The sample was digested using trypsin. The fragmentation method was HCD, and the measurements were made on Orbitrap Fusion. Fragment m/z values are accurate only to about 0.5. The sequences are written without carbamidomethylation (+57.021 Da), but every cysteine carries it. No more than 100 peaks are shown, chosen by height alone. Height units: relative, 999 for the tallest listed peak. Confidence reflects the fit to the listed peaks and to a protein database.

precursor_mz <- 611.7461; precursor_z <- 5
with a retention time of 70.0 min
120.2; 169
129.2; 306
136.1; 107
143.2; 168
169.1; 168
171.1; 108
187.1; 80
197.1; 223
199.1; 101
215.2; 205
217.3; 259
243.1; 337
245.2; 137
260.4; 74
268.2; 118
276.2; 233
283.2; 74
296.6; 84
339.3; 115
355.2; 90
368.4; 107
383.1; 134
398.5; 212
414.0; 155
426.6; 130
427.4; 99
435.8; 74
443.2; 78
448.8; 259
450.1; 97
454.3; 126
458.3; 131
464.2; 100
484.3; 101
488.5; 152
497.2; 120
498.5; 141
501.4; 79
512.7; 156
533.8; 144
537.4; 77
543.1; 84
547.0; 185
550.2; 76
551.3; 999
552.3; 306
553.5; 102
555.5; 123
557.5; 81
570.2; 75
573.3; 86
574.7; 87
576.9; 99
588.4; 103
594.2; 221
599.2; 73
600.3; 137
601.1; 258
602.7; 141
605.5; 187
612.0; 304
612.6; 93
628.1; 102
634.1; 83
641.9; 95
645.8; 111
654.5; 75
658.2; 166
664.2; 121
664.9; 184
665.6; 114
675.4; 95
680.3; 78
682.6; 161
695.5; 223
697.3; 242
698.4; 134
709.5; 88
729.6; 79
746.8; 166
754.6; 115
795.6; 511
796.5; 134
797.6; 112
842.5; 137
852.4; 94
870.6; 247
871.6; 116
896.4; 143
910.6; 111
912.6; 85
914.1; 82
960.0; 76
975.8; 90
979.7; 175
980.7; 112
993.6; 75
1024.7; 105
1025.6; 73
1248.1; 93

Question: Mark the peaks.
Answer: 383.1 [y3]; 454.3 [y4]; 551.3 [y5]; 795.6 [y7]; 398.5 [y7^2+]; 896.4 [y8]; 960.0 [y18^2+]; 243.1 [b2]; 870.6 [b8]; 435.8 [b8^2+]; 533.8 [b10^2+]; 680.3 [y6-H2O]; 993.6 [y9-H2O]; 215.2 [a2]; 484.3 [b4 or b9^2+]; 120.2 [immonium F]; 552.3 [y5 isotope]; 796.5 [y7 isotope]; 871.6 [b8 isotope]

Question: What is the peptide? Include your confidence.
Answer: IELKEEGAPVAVTLIKPAAIDTPFPAHAR (near certain)

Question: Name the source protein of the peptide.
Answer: Short-chain dehydrogenase (BK022_08710, A0A1S1P7C1), residues 184 to 212; the same sequence is also encoded elsewhere (other genes: 2).